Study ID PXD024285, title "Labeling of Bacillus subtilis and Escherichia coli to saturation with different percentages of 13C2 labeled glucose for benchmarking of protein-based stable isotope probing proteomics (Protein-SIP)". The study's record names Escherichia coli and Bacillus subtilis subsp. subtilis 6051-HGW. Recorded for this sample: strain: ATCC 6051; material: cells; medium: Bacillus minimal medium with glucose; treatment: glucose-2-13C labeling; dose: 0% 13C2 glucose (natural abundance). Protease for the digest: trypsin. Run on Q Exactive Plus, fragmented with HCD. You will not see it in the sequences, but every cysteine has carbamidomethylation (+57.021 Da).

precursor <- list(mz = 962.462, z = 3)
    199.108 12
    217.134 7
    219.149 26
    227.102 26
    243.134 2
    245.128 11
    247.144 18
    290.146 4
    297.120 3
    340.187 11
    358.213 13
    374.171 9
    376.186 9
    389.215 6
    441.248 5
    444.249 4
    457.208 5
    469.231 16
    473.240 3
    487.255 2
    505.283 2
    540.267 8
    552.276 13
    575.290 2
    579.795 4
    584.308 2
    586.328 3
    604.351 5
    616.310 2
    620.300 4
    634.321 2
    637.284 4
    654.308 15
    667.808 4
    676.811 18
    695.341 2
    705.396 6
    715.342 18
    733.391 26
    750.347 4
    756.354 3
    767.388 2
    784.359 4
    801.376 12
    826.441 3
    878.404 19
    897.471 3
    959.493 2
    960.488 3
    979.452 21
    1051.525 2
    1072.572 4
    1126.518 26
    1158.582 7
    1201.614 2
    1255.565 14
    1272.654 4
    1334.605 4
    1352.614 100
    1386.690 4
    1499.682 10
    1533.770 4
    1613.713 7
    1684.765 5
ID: FVEPFLPELEANFPEFTYYYVDR, 0.99
Chemical formula: C141H189N27O39; Monoisotopic mass: 2884.3636 Da; Matched intensity: 86%; Source protein: Thioredoxin-like protein YtpP (ytpP, O34357); Residues: 33-55; Taxon: Bacillus subtilis; Residues whose order the peaks leave open: F1-V2, F5-L6, P7-E8, D22-R23
Fragment assignments: 199.108: internal EP-CO | 217.134: internal PF-CO | 219.149: a2 | 227.102: internal EP | 243.134: internal EL | 245.128: internal PF | 247.144: b2 | 290.146: y2 | 340.187: internal LPE | 358.213: internal PFL | 374.171: internal EPF | 376.186: b3 | 389.215: y3 | 469.231: internal PELE | 473.240: b4 | 487.255: internal EPFL | 540.267: internal PELEA | 552.276: y4 | 584.308: internal PFLPE | 654.308: internal PELEAN | 667.808: y10-H2O^2 | 676.811: y10^2 | 705.396: a6 | 715.342: y5 | 733.391: b6 | 750.347: y11^2 | 878.404: y6 | 959.493: b8 | 979.452: y7 | 1072.572: b9 | 1126.518: y8 | 1201.614: b10 | 1255.565: y9 | 1272.654: b11 | 1334.605: y10-H2O | 1352.614: y10 | 1386.690: b12 | 1499.682: y11 | 1533.770: b13 | 1613.713: y12 | 1684.765: y13